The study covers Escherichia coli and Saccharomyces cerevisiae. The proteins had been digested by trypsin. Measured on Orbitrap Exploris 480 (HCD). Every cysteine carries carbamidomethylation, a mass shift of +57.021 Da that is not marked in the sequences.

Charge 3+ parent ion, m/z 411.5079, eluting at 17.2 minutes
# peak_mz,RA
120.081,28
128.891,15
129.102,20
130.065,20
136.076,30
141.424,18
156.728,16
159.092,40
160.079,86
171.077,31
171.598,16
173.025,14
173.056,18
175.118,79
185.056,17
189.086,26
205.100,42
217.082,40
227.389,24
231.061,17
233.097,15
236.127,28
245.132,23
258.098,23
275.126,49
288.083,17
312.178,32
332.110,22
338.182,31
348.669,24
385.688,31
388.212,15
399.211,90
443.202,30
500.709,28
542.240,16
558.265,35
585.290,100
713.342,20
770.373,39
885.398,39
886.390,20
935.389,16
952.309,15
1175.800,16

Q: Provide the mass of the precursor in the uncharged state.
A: 1231.502 Da, calculated as (m/z − 1.00728) × 3.

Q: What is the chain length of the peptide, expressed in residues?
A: 10 residues.

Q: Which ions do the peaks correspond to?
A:
175.118 y1 +R
312.178 y2 +H
399.211 y3 +S
585.290 y4 +W
713.342 y5 +Q
770.373 y6 +G
385.688 y6^2+
885.398 y7 +D
443.202 y7^2+
500.709 y8^2+ +D
233.097 b2 +MT
348.669 y5-NH3^2+
542.240 y9-H2O^2+
205.100 a2
173.056 internal DG
189.086 internal TD-CO
217.082 internal TD
231.061 internal DD
288.083 internal DDG
332.110 internal TDD
159.092 imm(W)

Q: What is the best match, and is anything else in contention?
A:
1) MTDDGQWSHR (0.99)

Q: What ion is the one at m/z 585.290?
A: m/z 585.290: y4, the last 4 residues (WSHR), charge 1+.

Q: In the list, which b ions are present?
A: b2.

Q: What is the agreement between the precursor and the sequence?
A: Taking 411.5086 as the calculated m/z, the error equals -1.7 ppm.